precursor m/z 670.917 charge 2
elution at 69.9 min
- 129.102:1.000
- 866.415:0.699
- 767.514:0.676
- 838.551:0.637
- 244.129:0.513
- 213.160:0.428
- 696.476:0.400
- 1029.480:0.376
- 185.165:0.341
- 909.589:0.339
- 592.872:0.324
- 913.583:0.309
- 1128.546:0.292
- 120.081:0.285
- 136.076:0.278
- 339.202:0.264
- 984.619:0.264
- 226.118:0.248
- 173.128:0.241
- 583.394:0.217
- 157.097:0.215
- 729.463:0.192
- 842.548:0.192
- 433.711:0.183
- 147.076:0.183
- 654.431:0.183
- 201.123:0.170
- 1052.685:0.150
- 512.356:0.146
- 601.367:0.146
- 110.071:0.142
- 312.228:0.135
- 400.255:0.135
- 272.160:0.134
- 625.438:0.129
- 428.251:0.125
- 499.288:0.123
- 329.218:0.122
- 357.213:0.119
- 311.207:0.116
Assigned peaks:
129.102 a2
147.076 y2
157.097 b2
226.118 b3-H2O
244.129 b3
272.160 int SLA
329.218 a4
339.202 b4-H2O
357.213 b4
400.255 a5
428.251 b5
499.288 b6
592.872 y13 2+
601.367 y7
729.463 y8
842.548 y9
913.583 y10
984.619 y11
1052.685 b11
First choice: GVSLAALKKALAAAG
Assignment confidence: 99%
Modified residues: none
Calculated mass: 1339.8187 Da

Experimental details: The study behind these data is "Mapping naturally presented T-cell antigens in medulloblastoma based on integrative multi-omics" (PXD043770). This one is from Homo sapiens. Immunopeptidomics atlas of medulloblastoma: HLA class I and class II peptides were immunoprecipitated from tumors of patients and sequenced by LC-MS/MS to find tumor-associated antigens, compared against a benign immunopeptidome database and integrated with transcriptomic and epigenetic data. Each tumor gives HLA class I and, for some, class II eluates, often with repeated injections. The analysis was done without digesting the sample with a protease. Fragmentation: HCD; instrument: Orbitrap Fusion Lumos.